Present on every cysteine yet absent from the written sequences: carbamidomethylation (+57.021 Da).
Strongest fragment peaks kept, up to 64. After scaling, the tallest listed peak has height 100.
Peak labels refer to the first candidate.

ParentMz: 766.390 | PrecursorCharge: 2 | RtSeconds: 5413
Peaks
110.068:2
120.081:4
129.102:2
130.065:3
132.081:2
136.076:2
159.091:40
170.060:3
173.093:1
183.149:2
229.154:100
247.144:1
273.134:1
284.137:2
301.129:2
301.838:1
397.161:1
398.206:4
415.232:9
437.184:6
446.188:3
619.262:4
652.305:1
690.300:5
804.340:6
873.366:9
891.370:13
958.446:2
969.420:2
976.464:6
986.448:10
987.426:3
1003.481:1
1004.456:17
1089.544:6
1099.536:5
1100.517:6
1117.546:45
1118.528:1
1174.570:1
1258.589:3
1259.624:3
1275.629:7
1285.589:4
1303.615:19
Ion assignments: 229.154 -> y2, 415.232 -> y3, 301.129 -> b2, 619.262 -> b5, 690.300 -> b6, 804.340 -> b7, 891.370 -> b8, 446.188 -> b8(2+), 1004.456 -> b9, 1117.546 -> b10, 1303.615 -> b11, 652.305 -> b11(2+), 397.161 -> b3-18, 873.366 -> b8-18, 437.184 -> b8-18(2+), 986.448 -> b9-18, 987.426 -> b9-17, 1099.536 -> b10-18, 1100.517 -> b10-17, 273.134 -> a2, 976.464 -> a9, 1089.544 -> a10, 1275.629 -> a11, 284.137 -> WP internal, 120.081 -> F immonium, 136.076 -> Y immonium, 159.091 -> W immonium
Rank 1: HYNGFANSILWPL - 0.99
Modified residues: none | Formula: C74H102N18O18 | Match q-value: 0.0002 | Protein match: Trehalose-6-phosphate synthase (SMACR_06043, A0A8S8ZHB7) | Peptide ends: one end was not made by the enzyme

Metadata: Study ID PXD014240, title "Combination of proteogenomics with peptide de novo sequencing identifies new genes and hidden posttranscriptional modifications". Derived from Sordaria macrospora. Conditions of this sample: strain: R19027 (wild type); genotype: wild type; genome: PRJNA391581; material: mycelium; time: 7 days; medium: BMM liquid medium; method: trypsin digestion, pH 8. Proteins were cut into peptides with trypsin.